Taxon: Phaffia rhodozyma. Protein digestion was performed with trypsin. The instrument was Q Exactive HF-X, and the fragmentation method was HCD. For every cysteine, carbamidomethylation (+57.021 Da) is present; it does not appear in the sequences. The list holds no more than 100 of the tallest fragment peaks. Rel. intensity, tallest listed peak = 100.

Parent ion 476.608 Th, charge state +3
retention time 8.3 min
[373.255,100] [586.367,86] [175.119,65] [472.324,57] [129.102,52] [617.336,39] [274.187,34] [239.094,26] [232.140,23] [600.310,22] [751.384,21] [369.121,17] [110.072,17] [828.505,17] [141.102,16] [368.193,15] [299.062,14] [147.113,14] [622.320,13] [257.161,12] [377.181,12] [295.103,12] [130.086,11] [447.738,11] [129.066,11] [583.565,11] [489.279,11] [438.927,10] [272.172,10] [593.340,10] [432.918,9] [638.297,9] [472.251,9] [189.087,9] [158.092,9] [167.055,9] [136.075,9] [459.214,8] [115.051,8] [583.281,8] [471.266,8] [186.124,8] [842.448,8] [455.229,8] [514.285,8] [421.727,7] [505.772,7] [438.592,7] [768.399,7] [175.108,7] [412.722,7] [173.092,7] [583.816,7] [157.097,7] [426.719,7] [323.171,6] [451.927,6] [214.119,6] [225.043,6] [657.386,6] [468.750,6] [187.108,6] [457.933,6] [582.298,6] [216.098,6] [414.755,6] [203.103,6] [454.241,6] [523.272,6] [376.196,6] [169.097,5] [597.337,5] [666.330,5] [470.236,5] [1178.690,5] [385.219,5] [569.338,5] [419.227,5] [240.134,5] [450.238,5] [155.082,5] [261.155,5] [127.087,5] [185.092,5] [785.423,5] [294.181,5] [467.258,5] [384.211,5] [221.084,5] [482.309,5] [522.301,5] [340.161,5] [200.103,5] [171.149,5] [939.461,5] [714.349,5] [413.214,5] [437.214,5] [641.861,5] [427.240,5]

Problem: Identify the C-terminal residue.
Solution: Arginine (R).

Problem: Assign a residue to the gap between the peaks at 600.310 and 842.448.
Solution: Delta = 242.138; match: lysine (K) with a diglycine remnant of ubiquitin (residue mass 242.138).

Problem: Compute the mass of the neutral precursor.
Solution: Computed: 1426.802 Da. Method: (m/z − 1.00728) × 3.

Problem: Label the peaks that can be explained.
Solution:
129.07  internal-GA
158.09  y1-NH3
169.10  b2-NH3
175.12  y1
186.12  b2
200.10  internal-AQ
214.12  internal-NV
216.10  internal-QS
240.13  b3-NH3
257.16  b3
274.19  y2
368.19  b4-NH3
373.26  y3
385.22  b4
412.72  b7-H2O 2+
413.21  b7-NH3 2+
414.76  y6 2+
421.73  b7 2+
454.24  b5-H2O
455.23  b5-NH3
470.24  b8-NH3 2+
472.25  b5
472.32  y4
522.30  y8 2+
569.34  y5-NH3
582.30  b6-H2O
583.28  b6-NH3
586.37  y5
600.31  b6
828.51  y6
842.45  b7
939.46  b8-NH3

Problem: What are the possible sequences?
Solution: KGAQSQK[+114.0429]NVVVR (prob. 99%)

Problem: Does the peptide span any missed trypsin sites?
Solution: 1 found, after K1.

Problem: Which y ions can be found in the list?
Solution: y1, y2, y3, y4, y5, y6 and y8.

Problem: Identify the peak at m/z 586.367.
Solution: Peak m/z 586.367 -> y5: the last 5 residues (NVVVR), charge 1+.

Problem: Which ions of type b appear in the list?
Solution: b2, b3, b4, b5, b6 and b7.